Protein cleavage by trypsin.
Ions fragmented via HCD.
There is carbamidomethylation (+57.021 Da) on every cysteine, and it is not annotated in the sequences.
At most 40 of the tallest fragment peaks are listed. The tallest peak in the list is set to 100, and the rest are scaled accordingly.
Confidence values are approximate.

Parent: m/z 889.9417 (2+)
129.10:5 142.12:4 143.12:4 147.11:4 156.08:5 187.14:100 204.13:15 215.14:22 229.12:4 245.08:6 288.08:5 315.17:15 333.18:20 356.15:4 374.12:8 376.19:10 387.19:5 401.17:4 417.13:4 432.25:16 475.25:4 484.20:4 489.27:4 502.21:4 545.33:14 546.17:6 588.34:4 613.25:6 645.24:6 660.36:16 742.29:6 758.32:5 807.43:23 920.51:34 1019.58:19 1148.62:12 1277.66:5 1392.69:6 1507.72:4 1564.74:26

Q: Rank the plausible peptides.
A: TLGDDEEVLFDLVEGK (0.99)

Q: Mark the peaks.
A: 129.10 (y_1-H2O) | 147.11 (y_1) | 187.14 (a_2) | 204.13 (y_2) | 215.14 (b_2) | 229.12 (EV internal) | 245.08 (DE internal) | 288.08 (GDD internal) | 315.17 (y_3-H2O) | 333.18 (y_3) | 374.12 (DEE internal) | 376.19 (LFD internal) | 387.19 (b_4) | 401.17 (LGDD internal) | 417.13 (GDDE internal) | 432.25 (y_4) | 475.25 (VLFD internal) | 484.20 (b_5-H2O) | 489.27 (EVLF internal) | 502.21 (b_5) | 545.33 (y_5) | 613.25 (b_6-H2O) | 660.36 (y_6) | 742.29 (b_7-H2O) | 807.43 (y_7) | 920.51 (y_8) | 1019.58 (y_9) | 1148.62 (y_10) | 1277.66 (y_11) | 1392.69 (y_12) | 1507.72 (y_13) | 1564.74 (y_14)

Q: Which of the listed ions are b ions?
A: b2, b4 and b5.

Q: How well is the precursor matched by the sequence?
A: Referenced to the computed m/z of 889.9384, the error is +3.7 ppm.